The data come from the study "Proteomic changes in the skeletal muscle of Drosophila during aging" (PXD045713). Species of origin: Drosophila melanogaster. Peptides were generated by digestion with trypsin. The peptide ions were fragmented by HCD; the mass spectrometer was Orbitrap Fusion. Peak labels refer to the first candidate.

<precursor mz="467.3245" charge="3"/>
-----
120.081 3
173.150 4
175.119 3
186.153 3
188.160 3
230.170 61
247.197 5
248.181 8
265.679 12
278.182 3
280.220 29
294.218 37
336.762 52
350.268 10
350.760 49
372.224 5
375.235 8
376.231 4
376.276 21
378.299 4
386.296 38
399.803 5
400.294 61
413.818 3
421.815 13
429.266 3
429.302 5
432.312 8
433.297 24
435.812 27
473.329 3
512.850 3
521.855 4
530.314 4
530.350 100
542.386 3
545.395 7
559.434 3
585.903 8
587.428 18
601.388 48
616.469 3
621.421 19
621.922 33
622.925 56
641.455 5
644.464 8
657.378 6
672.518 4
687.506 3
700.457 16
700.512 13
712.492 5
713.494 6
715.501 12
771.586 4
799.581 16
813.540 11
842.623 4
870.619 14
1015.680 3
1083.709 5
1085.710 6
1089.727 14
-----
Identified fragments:
376.276	y1
473.329	y2
530.350	y3
265.679	y3 2+
601.388	y4
700.457	y5
813.540	y6
587.428	b1
294.218	b1 2+
700.512	b2
350.760	b2 2+
799.581	b3
400.294	b3 2+
870.619	b4
435.812	b4 2+
512.850	b6 2+
559.434	a1
672.518	a2
771.586	a3
842.623	a4
230.170	tag ion
Best match: [TMT6plex]-K[TMT6plex]IVAGPK[TMT6plex], 65%; or [TMT6plex]-IK[TMT6plex]VAGPK[TMT6plex], 10%
Neutral mass: 1398.952 Da